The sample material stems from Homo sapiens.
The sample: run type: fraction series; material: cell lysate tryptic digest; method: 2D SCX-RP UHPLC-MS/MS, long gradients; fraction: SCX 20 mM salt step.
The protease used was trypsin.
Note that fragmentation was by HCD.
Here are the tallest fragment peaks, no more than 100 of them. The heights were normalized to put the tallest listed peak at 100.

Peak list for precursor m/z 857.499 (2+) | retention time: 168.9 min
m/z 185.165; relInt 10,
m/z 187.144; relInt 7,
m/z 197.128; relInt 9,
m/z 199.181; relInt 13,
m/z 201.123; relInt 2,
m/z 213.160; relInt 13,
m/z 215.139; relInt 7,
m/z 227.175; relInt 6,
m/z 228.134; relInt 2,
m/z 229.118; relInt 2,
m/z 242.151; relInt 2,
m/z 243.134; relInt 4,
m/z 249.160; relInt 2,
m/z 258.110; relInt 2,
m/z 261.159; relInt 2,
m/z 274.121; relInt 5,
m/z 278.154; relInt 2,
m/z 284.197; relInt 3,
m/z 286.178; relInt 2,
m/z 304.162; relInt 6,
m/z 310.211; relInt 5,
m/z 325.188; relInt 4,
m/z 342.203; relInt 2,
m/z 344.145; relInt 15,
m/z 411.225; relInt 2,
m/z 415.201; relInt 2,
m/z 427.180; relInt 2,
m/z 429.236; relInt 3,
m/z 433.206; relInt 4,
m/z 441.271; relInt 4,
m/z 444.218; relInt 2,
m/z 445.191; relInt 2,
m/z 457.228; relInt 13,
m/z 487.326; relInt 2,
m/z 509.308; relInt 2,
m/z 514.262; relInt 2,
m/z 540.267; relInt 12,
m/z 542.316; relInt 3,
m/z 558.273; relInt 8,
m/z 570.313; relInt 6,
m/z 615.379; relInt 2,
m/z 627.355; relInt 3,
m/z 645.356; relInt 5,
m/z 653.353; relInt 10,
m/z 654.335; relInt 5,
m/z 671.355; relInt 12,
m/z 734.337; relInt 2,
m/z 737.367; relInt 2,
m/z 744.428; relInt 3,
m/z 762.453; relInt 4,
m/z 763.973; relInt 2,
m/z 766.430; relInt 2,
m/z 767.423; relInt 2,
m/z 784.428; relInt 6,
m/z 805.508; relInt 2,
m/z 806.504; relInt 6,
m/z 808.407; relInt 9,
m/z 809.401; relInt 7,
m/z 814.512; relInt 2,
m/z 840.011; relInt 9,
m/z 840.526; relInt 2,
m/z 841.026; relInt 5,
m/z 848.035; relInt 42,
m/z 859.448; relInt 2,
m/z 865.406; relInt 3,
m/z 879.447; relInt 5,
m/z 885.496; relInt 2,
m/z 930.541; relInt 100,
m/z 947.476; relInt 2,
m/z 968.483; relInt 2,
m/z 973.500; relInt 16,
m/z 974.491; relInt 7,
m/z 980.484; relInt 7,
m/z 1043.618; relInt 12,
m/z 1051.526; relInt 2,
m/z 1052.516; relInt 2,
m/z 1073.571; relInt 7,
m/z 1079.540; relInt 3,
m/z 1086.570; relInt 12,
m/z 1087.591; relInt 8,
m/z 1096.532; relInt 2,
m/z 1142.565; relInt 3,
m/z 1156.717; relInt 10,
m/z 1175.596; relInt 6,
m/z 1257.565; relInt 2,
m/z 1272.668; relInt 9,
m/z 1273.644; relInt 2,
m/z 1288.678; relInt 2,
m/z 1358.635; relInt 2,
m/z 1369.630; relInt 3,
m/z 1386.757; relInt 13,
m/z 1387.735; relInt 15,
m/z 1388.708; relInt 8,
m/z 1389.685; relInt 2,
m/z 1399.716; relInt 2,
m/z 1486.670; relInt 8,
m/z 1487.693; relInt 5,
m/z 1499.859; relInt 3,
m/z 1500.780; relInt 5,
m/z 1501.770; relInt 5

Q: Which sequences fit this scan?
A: ITLN[+0.9840]DLIPAFQNLLK 0.99

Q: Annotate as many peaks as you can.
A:
* 487.326 = y4
* 615.379 = y5
* 762.453 = y6
* 930.541 = y8
* 1043.618 = y9
* 1156.717 = y10
* 1386.757 = y12
* 1499.859 = y13
* 215.139 = b2
* 558.273 = b5
* 671.355 = b6
* 627.355 = y11-H2O 2+
* 197.128 = b2-H2O
* 310.211 = b3-H2O
* 540.267 = b5-H2O
* 653.353 = b6-H2O
* 654.335 = b6-NH3
* 766.430 = b7-H2O
* 767.423 = b7-NH3
* 187.144 = a2
* 342.203 = internal DLI
* 344.145 = internal LN[+0.9840]D
* 445.191 = internal TLN[+0.9840]D
* 457.228 = internal LN[+0.9840]DL